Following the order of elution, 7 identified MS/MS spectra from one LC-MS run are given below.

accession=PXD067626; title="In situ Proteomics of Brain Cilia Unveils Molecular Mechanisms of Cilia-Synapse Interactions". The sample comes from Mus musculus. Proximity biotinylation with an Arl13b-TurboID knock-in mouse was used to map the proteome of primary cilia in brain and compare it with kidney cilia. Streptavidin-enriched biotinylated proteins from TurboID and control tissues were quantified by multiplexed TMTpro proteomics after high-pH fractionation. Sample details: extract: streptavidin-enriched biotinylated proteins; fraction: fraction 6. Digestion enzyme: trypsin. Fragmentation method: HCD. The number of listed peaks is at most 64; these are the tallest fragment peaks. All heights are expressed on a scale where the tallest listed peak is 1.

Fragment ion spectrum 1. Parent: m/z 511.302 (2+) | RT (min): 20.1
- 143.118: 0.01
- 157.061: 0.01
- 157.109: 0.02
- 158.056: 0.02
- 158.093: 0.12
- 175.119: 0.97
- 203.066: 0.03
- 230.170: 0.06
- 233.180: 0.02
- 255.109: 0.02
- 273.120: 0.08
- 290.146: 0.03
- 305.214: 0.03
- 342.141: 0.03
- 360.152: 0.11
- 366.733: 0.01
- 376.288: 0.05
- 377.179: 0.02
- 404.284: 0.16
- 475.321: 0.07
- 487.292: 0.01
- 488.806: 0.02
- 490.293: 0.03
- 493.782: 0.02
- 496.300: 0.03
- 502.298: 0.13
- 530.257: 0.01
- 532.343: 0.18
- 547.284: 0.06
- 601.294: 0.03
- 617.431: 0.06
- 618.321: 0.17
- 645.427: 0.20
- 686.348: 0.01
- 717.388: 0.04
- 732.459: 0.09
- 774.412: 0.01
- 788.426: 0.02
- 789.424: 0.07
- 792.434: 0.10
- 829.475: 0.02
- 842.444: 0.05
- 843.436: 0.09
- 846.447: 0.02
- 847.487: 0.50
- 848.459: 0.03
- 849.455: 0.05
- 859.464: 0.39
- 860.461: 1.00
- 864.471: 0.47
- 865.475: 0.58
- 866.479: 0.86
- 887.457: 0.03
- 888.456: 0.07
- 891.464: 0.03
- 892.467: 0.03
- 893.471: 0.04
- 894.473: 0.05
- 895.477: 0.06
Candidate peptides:
  (tmtpro)-VAGISDR: 0.99
Protein match: Tenascin-R (Tnr, Q8BYI9)
Observed mass: 1020.589 Da
Fragment matches: 175.119 -> y1, 290.146 -> y2, 377.179 -> y3, 547.284 -> y5, 618.321 -> y6, 404.284 -> b1, 475.321 -> b2, 532.343 -> b3, 645.427 -> b4, 732.459 -> b5, 847.487 -> b6, 157.109 -> y1-H2O, 158.093 -> y1-NH3, 273.120 -> y2-NH3, 360.152 -> y3-NH3, 530.257 -> y5-NH3, 601.294 -> y6-NH3, 829.475 -> b6-H2O, 376.288 -> a1, 617.431 -> a4, 502.298 -> precursor-H2O²⁺, 305.214 -> tag ion

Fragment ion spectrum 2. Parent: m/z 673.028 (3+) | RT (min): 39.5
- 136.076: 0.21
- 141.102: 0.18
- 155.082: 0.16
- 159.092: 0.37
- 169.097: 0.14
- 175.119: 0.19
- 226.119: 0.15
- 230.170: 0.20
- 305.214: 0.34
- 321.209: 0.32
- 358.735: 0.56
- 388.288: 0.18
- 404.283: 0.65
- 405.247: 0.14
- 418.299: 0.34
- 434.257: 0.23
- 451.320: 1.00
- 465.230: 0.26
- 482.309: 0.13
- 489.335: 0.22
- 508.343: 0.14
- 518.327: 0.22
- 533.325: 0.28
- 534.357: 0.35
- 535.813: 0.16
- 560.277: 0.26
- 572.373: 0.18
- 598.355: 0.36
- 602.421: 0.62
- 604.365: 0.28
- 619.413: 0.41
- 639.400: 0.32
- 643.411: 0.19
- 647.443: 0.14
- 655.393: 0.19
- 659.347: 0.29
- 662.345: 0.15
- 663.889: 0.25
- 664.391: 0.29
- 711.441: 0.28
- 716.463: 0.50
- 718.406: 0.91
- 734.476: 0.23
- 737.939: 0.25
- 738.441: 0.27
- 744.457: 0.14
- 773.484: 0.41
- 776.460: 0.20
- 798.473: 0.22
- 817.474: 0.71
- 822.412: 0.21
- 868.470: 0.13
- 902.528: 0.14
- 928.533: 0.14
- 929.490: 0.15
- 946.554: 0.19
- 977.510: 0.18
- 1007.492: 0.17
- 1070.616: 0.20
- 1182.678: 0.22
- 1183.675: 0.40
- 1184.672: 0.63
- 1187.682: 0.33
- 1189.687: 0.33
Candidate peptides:
  (tmtpro)-EVANVC(cam)NQSLM(ox)K(tmtpro): 0.99
Protein match: Protein VAC14 homolog (Vac14, Q80WQ2)
Observed mass: 2016.062 Da
Fragment matches: 451.320 -> y1, 598.355 -> y2, 711.441 -> y3, 798.473 -> y4, 434.257 -> b1, 533.325 -> b2, 604.365 -> b3, 718.406 -> b4, 817.474 -> b5, 977.510 -> b6, 534.357 -> y2-CH4SO, 647.443 -> y3-CH4SO, 734.476 -> y4-CH4SO, 305.214 -> tag ion

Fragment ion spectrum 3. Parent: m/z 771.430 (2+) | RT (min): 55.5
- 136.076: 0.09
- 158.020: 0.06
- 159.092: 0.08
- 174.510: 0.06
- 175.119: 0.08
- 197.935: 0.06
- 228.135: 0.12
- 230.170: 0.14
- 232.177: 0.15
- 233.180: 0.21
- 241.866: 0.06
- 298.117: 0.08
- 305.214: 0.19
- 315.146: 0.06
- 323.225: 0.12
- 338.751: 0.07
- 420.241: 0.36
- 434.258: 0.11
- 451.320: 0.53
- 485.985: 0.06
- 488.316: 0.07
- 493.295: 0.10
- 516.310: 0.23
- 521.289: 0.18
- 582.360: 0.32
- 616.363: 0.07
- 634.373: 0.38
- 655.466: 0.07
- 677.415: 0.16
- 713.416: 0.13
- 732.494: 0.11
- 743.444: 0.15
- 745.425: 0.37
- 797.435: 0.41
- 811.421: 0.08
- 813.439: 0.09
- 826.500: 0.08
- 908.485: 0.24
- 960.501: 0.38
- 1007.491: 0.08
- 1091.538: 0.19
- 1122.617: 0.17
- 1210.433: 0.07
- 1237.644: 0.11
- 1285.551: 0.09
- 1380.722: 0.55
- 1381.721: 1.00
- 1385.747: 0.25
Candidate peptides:
  (tmtpro)-DTLYYMK(tmtpro): 0.99
Protein match: Phosphatidylinositol 4-kinase alpha (Pi4ka, E9Q3L2)
Observed mass: 1540.845 Da
Fragment matches: 451.320 -> y1, 582.360 -> y2, 745.425 -> y3, 908.485 -> y4, 1122.617 -> y6, 420.241 -> b1, 521.289 -> b2, 634.373 -> b3, 797.435 -> b4, 960.501 -> b5, 1091.538 -> b6, 616.363 -> b3-H2O, 493.295 -> a2, 136.076 -> Y immonium, 305.214 -> tag ion

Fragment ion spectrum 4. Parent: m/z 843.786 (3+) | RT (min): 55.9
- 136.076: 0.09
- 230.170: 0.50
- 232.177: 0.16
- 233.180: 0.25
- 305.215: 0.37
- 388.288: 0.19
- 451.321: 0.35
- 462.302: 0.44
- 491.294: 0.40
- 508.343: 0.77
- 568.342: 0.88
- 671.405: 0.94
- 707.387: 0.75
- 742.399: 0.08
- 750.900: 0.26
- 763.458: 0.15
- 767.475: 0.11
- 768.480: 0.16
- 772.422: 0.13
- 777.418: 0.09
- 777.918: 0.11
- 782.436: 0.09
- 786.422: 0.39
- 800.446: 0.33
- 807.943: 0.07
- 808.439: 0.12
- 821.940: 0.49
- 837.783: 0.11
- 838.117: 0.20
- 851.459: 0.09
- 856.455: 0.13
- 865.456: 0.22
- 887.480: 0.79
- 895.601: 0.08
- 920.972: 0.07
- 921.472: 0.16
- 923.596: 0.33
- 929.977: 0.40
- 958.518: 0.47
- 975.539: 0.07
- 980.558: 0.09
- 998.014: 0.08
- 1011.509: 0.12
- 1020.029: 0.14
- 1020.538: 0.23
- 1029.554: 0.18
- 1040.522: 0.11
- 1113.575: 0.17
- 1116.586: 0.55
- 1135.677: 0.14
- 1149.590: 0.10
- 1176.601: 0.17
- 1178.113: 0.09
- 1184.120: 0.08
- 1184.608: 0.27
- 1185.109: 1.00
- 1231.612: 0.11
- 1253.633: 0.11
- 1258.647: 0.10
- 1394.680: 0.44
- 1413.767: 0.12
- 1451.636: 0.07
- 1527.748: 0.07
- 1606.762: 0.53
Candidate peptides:
  (tmtpro)-WK(tmtpro)PDYDSAASEYGK(tmtpro): 0.99
Protein match: Gamma-soluble NSF attachment protein (Napg, Q9CWZ7)
Observed mass: 2528.336 Da
Fragment matches: 451.321 -> y1, 508.343 -> y2, 671.405 -> y3, 800.446 -> y4, 887.480 -> y5, 958.518 -> y6, 1029.554 -> y7, 1116.586 -> y8, 1231.612 -> y9, 1394.680 -> y10, 1606.762 -> y12, 1020.029 -> y13²⁺, 491.294 -> b1, 923.596 -> b2, 462.302 -> b2²⁺, 1135.677 -> b4, 568.342 -> b4²⁺, 1413.767 -> b6, 707.387 -> b6²⁺, 750.900 -> b7²⁺, 786.422 -> b8²⁺, 821.940 -> b9²⁺, 865.456 -> b10²⁺, 929.977 -> b11²⁺, 1011.509 -> b12²⁺, 782.436 -> y4-H2O, 777.418 -> b8-H2O²⁺, 856.455 -> b10-H2O²⁺, 920.972 -> b11-H2O²⁺, 921.472 -> b11-NH3²⁺, 895.601 -> a2, 837.783 -> precursor-H2O³⁺, 838.117 -> precursor-NH3³⁺, 136.076 -> Y immonium, 305.215 -> tag ion, 777.918 -> b8-H2O²⁺ isotope, 1020.538 -> y13²⁺ isotope

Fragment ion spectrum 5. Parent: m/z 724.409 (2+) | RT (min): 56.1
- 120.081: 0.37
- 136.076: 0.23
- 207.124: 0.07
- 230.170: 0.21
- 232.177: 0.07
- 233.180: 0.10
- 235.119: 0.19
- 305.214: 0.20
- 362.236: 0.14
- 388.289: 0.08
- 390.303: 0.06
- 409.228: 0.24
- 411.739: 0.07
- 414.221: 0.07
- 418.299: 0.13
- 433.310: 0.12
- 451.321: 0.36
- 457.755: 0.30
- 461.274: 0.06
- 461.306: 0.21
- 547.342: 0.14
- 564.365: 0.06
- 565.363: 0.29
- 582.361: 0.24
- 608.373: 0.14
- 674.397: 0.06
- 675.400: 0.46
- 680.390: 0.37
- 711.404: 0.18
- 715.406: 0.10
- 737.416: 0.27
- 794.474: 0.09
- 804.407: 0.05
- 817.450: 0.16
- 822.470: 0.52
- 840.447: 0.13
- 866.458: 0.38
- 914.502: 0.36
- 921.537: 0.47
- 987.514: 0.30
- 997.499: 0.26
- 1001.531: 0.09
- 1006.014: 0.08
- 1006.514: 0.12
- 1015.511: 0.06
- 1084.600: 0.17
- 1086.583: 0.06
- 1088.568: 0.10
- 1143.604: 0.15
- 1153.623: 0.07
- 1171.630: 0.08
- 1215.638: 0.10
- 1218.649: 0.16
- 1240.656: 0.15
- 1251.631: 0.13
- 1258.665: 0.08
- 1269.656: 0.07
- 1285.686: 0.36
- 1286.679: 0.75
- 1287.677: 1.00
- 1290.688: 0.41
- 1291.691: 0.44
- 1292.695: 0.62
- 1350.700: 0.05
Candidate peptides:
  (tmtpro)-GVFEEMK(tmtpro): 0.99
Protein match: Disintegrin and metalloproteinase domain-containing protein 23 (Adam23, Q9R1V7)
Observed mass: 1446.803 Da
Fragment matches: 451.321 -> y1, 582.361 -> y2, 711.404 -> y3, 840.447 -> y4, 987.514 -> y5, 1086.583 -> y6, 362.236 -> b1, 461.306 -> b2, 608.373 -> b3, 737.416 -> b4, 866.458 -> b5, 997.499 -> b6, 433.310 -> a2, 715.406 -> precursor-H2O²⁺, 120.081 -> F immonium, 305.214 -> tag ion

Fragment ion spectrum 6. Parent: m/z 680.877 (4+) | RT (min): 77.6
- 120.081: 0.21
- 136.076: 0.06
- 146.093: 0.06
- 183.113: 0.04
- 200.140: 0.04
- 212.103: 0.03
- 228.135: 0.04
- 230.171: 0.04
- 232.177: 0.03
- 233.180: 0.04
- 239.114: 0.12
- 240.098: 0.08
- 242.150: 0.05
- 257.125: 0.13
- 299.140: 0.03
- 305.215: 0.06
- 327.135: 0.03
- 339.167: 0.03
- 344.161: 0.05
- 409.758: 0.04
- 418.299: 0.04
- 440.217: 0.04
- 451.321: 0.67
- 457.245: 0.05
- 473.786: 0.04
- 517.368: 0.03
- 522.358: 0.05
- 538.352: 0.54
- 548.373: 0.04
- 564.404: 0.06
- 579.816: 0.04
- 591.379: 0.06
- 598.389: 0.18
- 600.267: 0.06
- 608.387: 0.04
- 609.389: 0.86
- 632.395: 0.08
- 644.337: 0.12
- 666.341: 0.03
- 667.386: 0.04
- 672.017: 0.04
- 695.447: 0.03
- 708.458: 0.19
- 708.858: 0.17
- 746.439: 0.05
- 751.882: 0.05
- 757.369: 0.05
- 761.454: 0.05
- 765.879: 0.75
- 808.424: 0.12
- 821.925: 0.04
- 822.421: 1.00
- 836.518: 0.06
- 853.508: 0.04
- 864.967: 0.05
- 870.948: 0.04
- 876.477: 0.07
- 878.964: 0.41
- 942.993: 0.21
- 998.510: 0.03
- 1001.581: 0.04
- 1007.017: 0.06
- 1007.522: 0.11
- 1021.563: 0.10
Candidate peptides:
  (tmtpro)-LVDNFQHEENLLQQVASK(tmtpro): 0.99
Protein match: E3 ubiquitin-protein ligase TRIP12 (Trip12, G5E870)
Observed mass: 2719.479 Da
Fragment matches: 451.321 -> y1, 538.352 -> y2, 609.389 -> y3, 708.458 -> y4, 836.518 -> y5, 418.299 -> b1, 517.368 -> b2, 632.395 -> b3, 746.439 -> b4, 1021.563 -> b6, 579.816 -> b7²⁺, 644.337 -> b8²⁺, 708.858 -> b9²⁺, 765.879 -> b10²⁺, 822.421 -> b11²⁺, 878.964 -> b12²⁺, 942.993 -> b13²⁺, 1007.017 -> b14²⁺, 591.379 -> y3-H2O, 409.758 -> y5-H2O²⁺, 473.786 -> y6-H2O²⁺, 876.477 -> b5-NH3, 757.369 -> b10-NH3²⁺, 998.510 -> b14-NH3²⁺, 200.140 -> internal NL-CO, 228.135 -> internal NL, 242.150 -> internal LQ, 257.125 -> internal QQ, 120.081 -> F immonium, 305.215 -> tag ion, 1007.522 -> b14²⁺ isotope

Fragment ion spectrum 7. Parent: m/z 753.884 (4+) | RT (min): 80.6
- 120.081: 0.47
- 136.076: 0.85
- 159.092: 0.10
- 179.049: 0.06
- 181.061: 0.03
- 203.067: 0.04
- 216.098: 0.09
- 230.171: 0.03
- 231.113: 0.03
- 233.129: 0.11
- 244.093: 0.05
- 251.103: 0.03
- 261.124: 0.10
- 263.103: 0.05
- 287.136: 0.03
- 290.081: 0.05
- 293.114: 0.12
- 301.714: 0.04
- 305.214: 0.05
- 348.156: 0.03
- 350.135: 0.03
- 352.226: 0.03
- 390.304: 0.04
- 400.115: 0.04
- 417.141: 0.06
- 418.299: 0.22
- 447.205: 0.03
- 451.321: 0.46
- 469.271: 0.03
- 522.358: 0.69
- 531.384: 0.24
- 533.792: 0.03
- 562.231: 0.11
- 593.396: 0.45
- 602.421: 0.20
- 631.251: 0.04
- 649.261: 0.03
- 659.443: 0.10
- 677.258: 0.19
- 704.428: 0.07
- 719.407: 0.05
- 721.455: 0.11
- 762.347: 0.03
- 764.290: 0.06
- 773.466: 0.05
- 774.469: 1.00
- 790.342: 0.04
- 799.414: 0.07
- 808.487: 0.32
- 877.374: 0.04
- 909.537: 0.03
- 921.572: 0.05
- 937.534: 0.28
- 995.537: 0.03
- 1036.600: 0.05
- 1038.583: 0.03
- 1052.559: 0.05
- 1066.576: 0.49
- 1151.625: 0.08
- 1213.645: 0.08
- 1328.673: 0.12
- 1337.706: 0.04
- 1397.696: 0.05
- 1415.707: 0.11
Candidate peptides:
  (tmtpro)-ILAGDYEFDSPYWDDISQAAK(tmtpro): 0.99
Protein match: CaM kinase-like vesicle-associated protein (Camkv, Q3UHL1)
Observed mass: 3011.507 Da
Fragment matches: 451.321 -> y1, 522.358 -> y2, 593.396 -> y3, 721.455 -> y4, 808.487 -> y5, 921.572 -> y6, 1036.600 -> y7, 1151.625 -> y8, 1337.706 -> y9, 799.414 -> y11²⁺, 418.299 -> b1, 531.384 -> b2, 602.421 -> b3, 659.443 -> b4, 774.469 -> b5, 937.534 -> b6, 1066.576 -> b7, 1213.645 -> b8, 1328.673 -> b9, 1415.707 -> b10, 704.428 -> y4-NH3, 1397.696 -> b10-H2O, 390.304 -> a1, 909.537 -> a6, 1038.583 -> a7, 203.067 -> internal DS, 216.098 -> internal SQ, 233.129 -> internal PY-CO, 244.093 -> internal AGD, 261.124 -> internal PY, 263.103 -> internal FD, 287.136 -> internal SQA, 293.114 -> internal YE, 348.156 -> internal SPY, 350.135 -> internal FDS, 417.141 -> internal WDD, 447.205 -> internal PYW, 562.231 -> internal PYWD, 677.258 -> internal PYWDD, 790.342 -> internal PYWDDI, 120.081 -> F immonium, 136.076 -> Y immonium, 159.092 -> W immonium, 305.214 -> tag ion